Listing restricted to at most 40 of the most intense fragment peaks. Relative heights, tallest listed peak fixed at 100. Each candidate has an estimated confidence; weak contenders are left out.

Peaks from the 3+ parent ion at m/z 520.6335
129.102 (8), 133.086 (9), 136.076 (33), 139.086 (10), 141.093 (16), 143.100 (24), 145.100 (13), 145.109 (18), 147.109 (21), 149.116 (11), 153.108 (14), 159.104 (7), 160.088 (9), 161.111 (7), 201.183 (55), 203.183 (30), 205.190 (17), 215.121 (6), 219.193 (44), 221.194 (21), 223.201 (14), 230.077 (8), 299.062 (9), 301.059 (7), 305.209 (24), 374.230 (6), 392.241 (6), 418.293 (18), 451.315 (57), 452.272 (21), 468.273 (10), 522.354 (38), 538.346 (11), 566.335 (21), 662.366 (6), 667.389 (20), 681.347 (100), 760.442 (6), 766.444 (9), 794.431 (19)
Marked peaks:
mz,ion
305.209,whole tag
451.315,y1
667.389,y3
681.347,b3
794.431,b4
Candidate: (itraq8)-FNDLVTDK(itraq8) - very high, 99%
Modifications: an iTRAQ 8-plex tag on the N-terminus and an iTRAQ 8-plex tag on K8 | Theoretical neutral mass: 1558.8816 Da | Precursor mass error: -1.9 ppm | Bond coverage: 4 of 7 | Taxon: Microcystis aeruginosa | Order not fixed by the main ion series: F1-D3, T6-D7

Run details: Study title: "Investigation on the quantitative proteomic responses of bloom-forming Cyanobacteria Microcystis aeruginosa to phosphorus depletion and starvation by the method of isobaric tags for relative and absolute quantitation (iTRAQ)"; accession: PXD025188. Sample organism: Microcystis aeruginosa. Sample conditions: strain: FACHB-905; material: cells; medium: BG-11 with varied phosphorus; time: 7 days; mixed conditions: phosphorus 5.4 mg/L (2 replicates), 0.054 mg/L (3 replicates), 0 mg/L (3 replicates); fraction: SCX fraction 7. Proteolysis: trypsin. Precursors were fragmented using HCD; instrument: Q Exactive HF.